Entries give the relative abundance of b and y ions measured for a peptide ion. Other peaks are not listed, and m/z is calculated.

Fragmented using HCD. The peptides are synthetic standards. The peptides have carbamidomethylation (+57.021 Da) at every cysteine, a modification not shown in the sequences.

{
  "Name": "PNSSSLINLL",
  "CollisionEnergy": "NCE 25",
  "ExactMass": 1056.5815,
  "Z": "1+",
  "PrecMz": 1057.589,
  "Mz": [926.494,846.493,813.410,699.367,672.429,586.283,473.199,386.167,299.135,212.103],
  "height": [1000,40,540,810,30,560,120,90,100,50],
  "label": ["b9","y8","b8","b7","y6","b6","b5","b4","b3","b2"]
}

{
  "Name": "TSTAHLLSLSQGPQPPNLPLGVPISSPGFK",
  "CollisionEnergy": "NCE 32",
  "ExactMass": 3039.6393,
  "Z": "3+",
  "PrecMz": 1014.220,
  "Mz": [1842.971,1619.916,1522.863,1426.787,1425.810,1421.738,1311.767,1293.680,1198.683,1196.627,1139.605,1101.630,1059.073,1011.547,988.546,951.528,931.525,924.515,923.017,921.989,865.447,832.456,810.461,808.426,761.935,735.404,724.399,711.373,647.344,622.320,611.315,599.845,598.817,535.287,498.231,448.255,416.732,351.203,294.181,147.113],
  "height": [10,100,60,20,10,310,50,30,470,150,80,30,10,70,130,20,40,100,10,60,30,590,1000,10,20,10,200,20,20,100,190,40,20,70,100,250,30,20,20,20],
  "label": ["b18","y16","y15","y28++","y14","b14","y13","b13","y12","b12","b11","y11","y21++","b10","y10","y19++","y9","b9","y18++","b18++","b17++","y8","y16++","b16++","y15++","y7","b7","b14++","b13++","y6","b6","y12++","b12++","y5","b5","y4","y8++","y3","y2","y1"]
}

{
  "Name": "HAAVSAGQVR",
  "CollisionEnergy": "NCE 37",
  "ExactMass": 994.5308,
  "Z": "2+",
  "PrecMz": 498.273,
  "Mz": [858.479,787.442,716.405,617.337,530.305,459.267,379.209,280.140,274.187,209.103,175.119],
  "height": [770,1000,310,390,80,70,60,220,10,920,350],
  "label": ["y9","y8","y7","y6","y5","y4","b4","b3","y2","b2","y1"]
}

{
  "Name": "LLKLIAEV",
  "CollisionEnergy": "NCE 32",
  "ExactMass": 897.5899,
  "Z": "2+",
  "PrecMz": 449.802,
  "Mz": [785.513,781.518,672.429,652.476,581.438,544.334,468.354,431.250,391.263,355.270,318.166,247.129,227.175,118.086],
  "height": [170,220,520,370,230,20,520,30,20,430,60,90,330,1000],
  "label": ["y7","b7","y6","b6","b5","y5","b4","y4","b7++","b3","y3","y2","b2","y1"]
}

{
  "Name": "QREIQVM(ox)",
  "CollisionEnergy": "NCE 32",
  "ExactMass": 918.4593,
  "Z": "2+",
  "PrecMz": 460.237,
  "Mz": [754.421,655.352,527.294,414.210,328.180,285.167,265.122,166.053],
  "height": [180,620,290,100,60,40,260,1000],
  "label": ["b6","b5","b4","b3","b5++","b2","y2","y1"]
}

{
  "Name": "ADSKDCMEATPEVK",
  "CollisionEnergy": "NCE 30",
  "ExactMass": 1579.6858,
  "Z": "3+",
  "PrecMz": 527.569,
  "Mz": [1179.502,1109.424,1064.475,1008.376,937.339,904.444,808.296,773.404,755.332,697.818,677.256,654.302,644.361,573.324,555.216,517.225,504.692,472.277,469.173,402.198,375.224,339.132,287.166,246.181,236.642,187.071,147.113],
  "height": [90,10,50,40,90,60,170,380,270,480,400,90,660,350,20,50,20,1000,80,20,30,60,50,370,90,320,170],
  "label": ["y10","b10","y9","b9","b8","y8","b7","y7","y13++","y12++","b6","y11++","y6","y5","b10++","b5","b9++","y4","b8++","b4","y3","b6++","y5++","y2","y4++","b2","y1"]
}

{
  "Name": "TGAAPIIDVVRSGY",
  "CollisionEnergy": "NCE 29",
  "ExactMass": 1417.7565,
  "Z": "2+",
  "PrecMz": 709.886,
  "Mz": [1260.695,1189.658,1118.620,1021.568,937.535,908.484,795.400,680.373,624.372,595.332,581.304,559.814,511.287,482.236,398.203,326.135,301.151,230.114,182.081,159.076],
  "height": [10,60,920,110,10,410,310,130,30,90,100,620,60,80,60,10,310,1000,20,200],
  "label": ["y12","y11","y10","y9","b10","y8","y7","y6","b7","y11++","y5","y10++","b6","y4","b5","y3","b4","b3","y1","b2"]
}

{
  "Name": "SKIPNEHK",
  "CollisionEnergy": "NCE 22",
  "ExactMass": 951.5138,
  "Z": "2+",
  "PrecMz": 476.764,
  "Mz": [806.416,737.394,669.357,624.310,527.257,433.248,413.214,403.711,369.201,329.218,284.172,216.134,147.113],
  "height": [50,420,40,1000,10,30,10,20,20,430,60,460,40],
  "label": ["b7","y6","b6","y5","y4","y7++","y3","b7++","y6++","b3","y2","b2","y1"]
}

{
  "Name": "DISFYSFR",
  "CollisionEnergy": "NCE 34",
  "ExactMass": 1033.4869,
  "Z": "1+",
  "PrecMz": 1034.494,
  "Mz": [919.467,806.383,719.351,713.314,626.282,572.283,463.219,409.219,322.187,316.150,229.118,175.119],
  "height": [1000,80,70,40,70,90,120,120,110,410,240,560],
  "label": ["y7","y6","y5","b6","b5","y4","b4","y3","y2","b3","b2","y1"]
}

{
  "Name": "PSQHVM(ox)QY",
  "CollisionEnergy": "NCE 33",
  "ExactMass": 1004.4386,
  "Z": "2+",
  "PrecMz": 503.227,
  "Mz": [908.393,824.372,821.361,696.313,693.302,556.244,549.278,457.175,450.210,412.690,348.660,313.151,310.140,275.143,185.092,182.081],
  "height": [360,220,40,670,180,50,740,360,1000,420,760,210,270,300,190,470],
  "label": ["y7","b7","y6","b6","y5","y4","b5","y3","b4","b7++","b6++","b3","y2","b5++","b2","y1"]
}

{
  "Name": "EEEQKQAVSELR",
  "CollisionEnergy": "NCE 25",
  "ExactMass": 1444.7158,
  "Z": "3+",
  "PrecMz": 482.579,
  "Mz": [843.384,802.442,674.383,658.844,603.346,594.323,529.801,504.278,465.772,422.196,417.246,302.177,288.203,259.092,252.642,175.119],
  "height": [50,30,140,40,270,110,40,1000,80,20,100,50,90,50,80,40],
  "label": ["b7","y7","y6","y11++","y5","y10++","y9++","y4","y8++","b7++","y3","y5++","y2","b2","y4++","y1"]
}

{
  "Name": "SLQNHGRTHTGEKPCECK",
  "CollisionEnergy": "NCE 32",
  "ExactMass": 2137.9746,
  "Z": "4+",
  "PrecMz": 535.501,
  "Mz": [1007.428,848.886,821.364,780.356,723.863,693.269,684.655,673.795,664.964,659.816,646.960,637.305,623.271,611.620,604.274,596.217,566.260,554.742,520.573,516.260,515.262,504.218,436.186,397.207,347.138,329.182,307.143,201.123,147.113],
  "height": [80,80,40,120,160,520,120,40,120,280,1000,40,40,80,680,80,440,200,320,80,40,40,40,40,400,80,320,360,120],
  "label": ["y8","y14++","y6","y13++","b13++","y5","y17+++","y11++","b17+++","b12++","y16+++","b6","y10++","b16+++","y15+++","y4","y14+++","y9++","y13+++","b9++","b14+++","y8++","y3","b7++","y5++","b3","y2","b2","y1"]
}

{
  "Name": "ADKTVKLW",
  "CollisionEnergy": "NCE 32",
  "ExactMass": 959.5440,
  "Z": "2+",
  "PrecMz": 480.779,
  "Mz": [774.487,756.461,646.392,643.377,545.345,515.282,446.276,445.261,416.214,387.747,378.734,318.181,205.097,187.071],
  "height": [200,260,460,180,210,130,280,330,190,490,170,390,1000,140],
  "label": ["y6","b7","y5","b6","y4","b5","y3","y7++","b4","y6++","b7++","y2","y1","b2"]
}

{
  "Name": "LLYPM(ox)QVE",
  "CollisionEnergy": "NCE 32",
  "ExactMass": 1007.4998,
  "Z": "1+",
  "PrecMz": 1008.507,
  "Mz": [861.454,782.339,762.385,619.276,522.223,390.239,375.187,227.175,148.060],
  "height": [30,180,30,1000,100,20,180,140,60],
  "label": ["b7","y6","b6","y5","y4","b3","y3","b2","y1"]
}